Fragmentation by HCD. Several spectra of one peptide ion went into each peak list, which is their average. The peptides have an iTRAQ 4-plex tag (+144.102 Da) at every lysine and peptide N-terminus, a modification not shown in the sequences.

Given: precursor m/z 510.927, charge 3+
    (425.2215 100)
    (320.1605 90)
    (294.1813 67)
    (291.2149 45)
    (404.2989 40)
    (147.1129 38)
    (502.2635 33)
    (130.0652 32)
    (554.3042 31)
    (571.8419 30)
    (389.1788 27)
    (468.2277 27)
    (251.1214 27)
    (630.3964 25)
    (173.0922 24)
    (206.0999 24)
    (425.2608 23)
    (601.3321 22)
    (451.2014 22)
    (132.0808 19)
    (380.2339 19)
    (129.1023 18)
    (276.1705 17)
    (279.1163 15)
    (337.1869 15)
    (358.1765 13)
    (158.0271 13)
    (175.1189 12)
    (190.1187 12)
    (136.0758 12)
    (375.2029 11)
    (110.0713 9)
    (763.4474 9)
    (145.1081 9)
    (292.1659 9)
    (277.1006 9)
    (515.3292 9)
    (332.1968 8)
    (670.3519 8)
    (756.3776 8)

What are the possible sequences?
{"EDLVSSW[+15.9949]EHIR": "very high, 99%"}

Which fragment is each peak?
| m/z | ion |
|---|---|
| 110.0713 | imm(H) |
| 145.1081 | cleaved tag |
| 175.1189 | y1 |
| 389.1788 | b2 |
| 425.2608 | y3 |
| 502.2635 | b3 |
| 554.3042 | y4 |
| 601.3321 | b4 |
| 670.3519 | b5-H2O |
| 756.3776 | y5 |

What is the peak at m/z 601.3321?
That peak, m/z 601.3321, is b4: the first 4 residues (EDLV), charge 1+.